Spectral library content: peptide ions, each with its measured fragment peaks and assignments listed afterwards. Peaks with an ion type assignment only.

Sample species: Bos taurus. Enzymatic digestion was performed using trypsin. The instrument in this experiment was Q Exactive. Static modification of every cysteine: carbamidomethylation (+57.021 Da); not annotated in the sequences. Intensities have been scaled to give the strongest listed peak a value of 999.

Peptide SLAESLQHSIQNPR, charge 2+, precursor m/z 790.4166
110.07	221	H immonium
173.13	319	a2
175.12	155	y1
201.09	67	int. AE
201.12	545	b2
255.15	72	y2-NH3
270.11	70	int. AES-H2O
272.16	235	b3
272.17	414	y2
288.12	53	int. AES
383.19	113	b4-H2O
386.22	188	y3
401.20	162	b4
470.23	194	b5-H2O
488.24	172	b5
514.27	226	y4
590.32	187	y10++
601.32	61	b6
627.36	210	y5
654.84	84	b12++
690.36	241	y12++
714.39	767	y6
781.41	75	p-H2O++
781.90	177	p-NH3++
851.45	999	y7
866.44	248	b8
953.47	64	b9
979.51	818	y8
1048.55	67	b10-H2O
1092.59	249	y9
1179.62	265	y10
1194.62	72	b11
1308.66	273	b12
1379.71	146	y12
Confidence in the match: high, 99%

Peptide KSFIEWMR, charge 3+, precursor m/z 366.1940
102.06	578	E immonium
104.05	92	M immonium
120.08	206	F immonium
158.09	112	y1-NH3
159.09	569	W immonium
175.12	581	y1
198.12	94	b2-H2O
207.11	43	int. SF-CO
216.14	51	b2
233.17	40	int. FI-CO
235.11	46	int. SF
238.11	71	y3-NH3++
261.16	32	int. FI
289.13	154	y2-NH3
306.16	575	y2
345.19	43	b3-H2O
363.20	373	b3
448.29	106	a4
458.28	88	b4-H2O
475.21	42	y3-NH3
476.29	273	b4
492.24	999	y3
603.27	348	y4-H2O
621.28	335	y4
Confidence in the match: high, 99%

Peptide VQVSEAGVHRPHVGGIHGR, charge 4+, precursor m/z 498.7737
102.06	83	E immonium
110.07	93	H immonium
159.11	161	int. VS-CO
175.12	224	y1
187.11	150	int. VS
189.09	142	int. SE-CO
200.14	348	a2
211.11	388	b2-NH3
217.08	241	int. SE
228.14	999	b2
345.14	88	int. SEAG
460.26	95	y13+++
483.94	317	y14+++
526.95	133	y15+++
543.31	147	y10++
555.96	545	y16+++
588.99	541	y17+++
596.33	371	y6
611.84	618	y11++
661.37	179	y12++
689.88	673	y13++
695.40	133	y7
725.40	774	y14++
789.92	323	y15++
833.44	680	y16++
929.51	135	y9
Confidence in the match: high, 99%

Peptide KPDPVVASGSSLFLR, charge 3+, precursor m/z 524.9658
120.08	274	F immonium
143.12	102	int. VA-CO
145.06	146	int. SG
169.13	81	int. PV-CO
171.11	127	int. VA
173.13	161	int. SL-CO
175.12	392	y1
197.13	107	int. PV
201.12	133	int. SL
213.09	72	int. PD
226.16	84	b2
261.16	95	int. LF
288.20	205	y2
323.17	73	b3-H2O
341.18	173	b3
352.71	73	y6-H2O++
409.21	71	int. PDPV
435.27	712	y3
438.24	134	b4
537.31	999	b5
548.36	381	y4
635.39	551	y5
636.37	789	b6
707.41	453	b7
722.42	387	y6
761.43	95	y7-H2O
779.44	633	y7
794.45	109	b8
848.46	215	y8-H2O
851.47	133	b9
866.48	606	y8
919.50	147	y9-H2O
937.51	304	y9
1007.52	77	b11-H2O
Confidence in the match: high, 99%

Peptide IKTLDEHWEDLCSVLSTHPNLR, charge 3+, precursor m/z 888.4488
102.06	220	E immonium
110.07	735	H immonium
133.04	370	C(cam) immonium
159.09	482	W immonium
173.13	157	int. LS-CO
175.12	379	y1
197.13	130	int. TL-H2O
201.12	173	int. LS
215.14	142	int. TL
229.12	142	int. LD
242.19	184	b2
248.07	141	int. CS
288.20	142	y2
499.30	851	y4
634.30	127	b10++
634.81	131	b10++ M+1
636.36	354	y5
690.85	128	b11++
737.41	350	y6
805.37	237	b13-H2O++
808.05	137	y20+++
814.38	224	b13++
824.44	999	y7
837.45	129	b7
863.91	237	b14++
882.45	127	p-H2O+++
937.53	803	y8
982.48	161	y16++
1036.60	153	y9
1123.63	199	y10
1211.58	233	y20++
Confidence in the match: high, 99%

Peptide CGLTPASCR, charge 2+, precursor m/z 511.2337
112.09	31	R-NH3 immonium
133.04	180	a1
175.12	193	y1
218.06	491	b2
303.15	85	a3
331.14	480	b3
414.18	80	b4-H2O
432.19	90	b4
493.22	38	y4
573.25	30	y5-NH3
590.27	999	y5
691.32	401	y6
804.40	78	y7
861.43	107	y8
Confidence in the match: high, 99%